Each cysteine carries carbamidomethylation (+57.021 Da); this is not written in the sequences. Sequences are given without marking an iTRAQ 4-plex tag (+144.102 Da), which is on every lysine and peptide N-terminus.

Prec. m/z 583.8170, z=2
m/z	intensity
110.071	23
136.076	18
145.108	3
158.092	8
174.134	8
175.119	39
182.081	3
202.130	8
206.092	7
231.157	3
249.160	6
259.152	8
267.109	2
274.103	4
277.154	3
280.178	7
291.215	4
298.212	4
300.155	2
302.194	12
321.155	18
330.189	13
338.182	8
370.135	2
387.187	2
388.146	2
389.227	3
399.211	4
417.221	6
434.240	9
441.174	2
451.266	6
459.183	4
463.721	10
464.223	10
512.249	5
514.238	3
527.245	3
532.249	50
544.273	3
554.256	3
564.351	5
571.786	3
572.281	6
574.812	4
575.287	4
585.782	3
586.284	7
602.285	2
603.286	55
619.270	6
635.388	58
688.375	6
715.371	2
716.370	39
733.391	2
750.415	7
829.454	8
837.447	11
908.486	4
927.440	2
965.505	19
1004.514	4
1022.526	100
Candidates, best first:
1) GGASDALLYR 99%
Calculated monoisotopic mass: 1165.6213 Da | Share of listed intensity explained: 68% | Bonds covered: 9 of 9 | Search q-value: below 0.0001 | From protein: Cytochrome c oxidase subunit 7A2, mitochondrial (Cox7a2, P48771) | Protein positions: 47-56 | Taxon: Mus musculus | Stretches of unproven order: none
Peaks accounted for: 635.39 = y5; 603.29 = b6; 532.25 = b5; 175.12 = y1; 716.37 = b7; 965.51 = y9; 321.16 = y2-NH3; 136.08 = imm. Y; 330.19 = b3; 302.19 = a3; 837.45 = y7; 434.24 = y3-NH3; 829.45 = b8; 158.09 = y1-NH3; 202.13 = b1; 338.18 = y2; 259.15 = b2; 174.13 = a1; 750.42 = y6; 688.38 = a7; 249.16 = int(LY-CO); 417.22 = b4; 451.27 = y3; 564.35 = y4; 399.21 = b4-H2O; 908.49 = y8; 274.10 = int(ASD); 574.81 = p-H2O++; 575.29 = a6; 298.21 = int(ALL); 145.11 = tag ion; 514.24 = b5-H2O; 389.23 = a4; 277.15 = int(LY); 231.16 = a2; 387.19 = int(SDAL); 300.16 = int(DAL); 733.39 = y6-NH3

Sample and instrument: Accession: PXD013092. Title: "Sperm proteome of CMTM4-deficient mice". The sample under study is from Mus musculus. Experimental condition: material: sperm; itraq mix: Cmtm4 knockout and wild type. Protein digestion was performed with trypsin. The instrument used was Q Exactive.